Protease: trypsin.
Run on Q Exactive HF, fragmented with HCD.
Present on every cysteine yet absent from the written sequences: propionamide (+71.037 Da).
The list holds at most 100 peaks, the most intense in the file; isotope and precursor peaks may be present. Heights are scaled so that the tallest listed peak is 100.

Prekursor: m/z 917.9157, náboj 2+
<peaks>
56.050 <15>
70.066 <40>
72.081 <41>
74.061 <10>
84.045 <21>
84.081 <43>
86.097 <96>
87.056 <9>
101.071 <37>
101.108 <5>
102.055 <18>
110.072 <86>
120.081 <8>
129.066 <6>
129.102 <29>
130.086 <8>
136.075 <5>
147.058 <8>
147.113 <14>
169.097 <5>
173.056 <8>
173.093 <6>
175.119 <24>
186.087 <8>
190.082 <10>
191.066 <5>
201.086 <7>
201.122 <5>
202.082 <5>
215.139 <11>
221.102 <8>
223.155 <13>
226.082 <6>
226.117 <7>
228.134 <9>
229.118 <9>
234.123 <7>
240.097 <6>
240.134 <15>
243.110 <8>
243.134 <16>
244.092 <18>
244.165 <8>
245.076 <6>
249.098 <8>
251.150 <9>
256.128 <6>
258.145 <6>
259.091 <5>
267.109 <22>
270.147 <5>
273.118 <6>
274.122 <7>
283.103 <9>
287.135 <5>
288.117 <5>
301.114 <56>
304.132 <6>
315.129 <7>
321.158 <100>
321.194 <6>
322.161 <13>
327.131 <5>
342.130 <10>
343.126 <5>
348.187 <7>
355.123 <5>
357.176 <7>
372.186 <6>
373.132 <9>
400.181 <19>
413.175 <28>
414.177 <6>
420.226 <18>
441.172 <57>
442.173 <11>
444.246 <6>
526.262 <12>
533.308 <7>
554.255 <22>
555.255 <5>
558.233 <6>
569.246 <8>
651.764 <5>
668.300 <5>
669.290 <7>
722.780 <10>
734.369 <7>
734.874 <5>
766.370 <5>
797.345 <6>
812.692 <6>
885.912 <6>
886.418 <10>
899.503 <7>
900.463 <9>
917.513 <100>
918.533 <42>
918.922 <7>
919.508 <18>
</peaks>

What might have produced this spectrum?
{"SSEHINEGETAM[Oxidation]LVCK": 0.99}

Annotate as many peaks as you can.
321.158 y2, 86.097 immonium L/I, 110.072 immonium H, 441.172 b4, 301.114 internal NEG, 84.081 immonium K-NH3, 72.081 immonium V, 129.102 y1-H2O, 413.175 a4, 554.255 b5, 84.045 immonium E-H2O, 102.055 immonium E, 420.226 y3, 147.113 y1, 322.161 y2 iso1, 526.262 a5, 442.173 b4 iso1, 886.418 precursor-CH4SO^2 iso1, 74.061 immonium T, 87.056 immonium N, 283.103 internal NEG-H2O, 130.086 y1-NH3, 569.246 b11-H2O^2, 533.308 y4, 734.369 y13-CH4SO^2, 357.176 internal INE, 414.177 a4 iso1, 797.345 b7, 304.132 y2-NH3, 885.912 precursor-CH4SO^2, 555.255 b5 iso1, 668.300 b6, 651.764 b12^2, 288.117 internal GET, 101.108 immonium K, 766.370 y13^2, 734.874 y13-CH4SO^2 iso1

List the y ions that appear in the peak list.
y1, y2, y3, y4 and y13.

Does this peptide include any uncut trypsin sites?
Missed sites: 0.

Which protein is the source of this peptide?
Basigin (BSG, P35613), residues 228 to 243.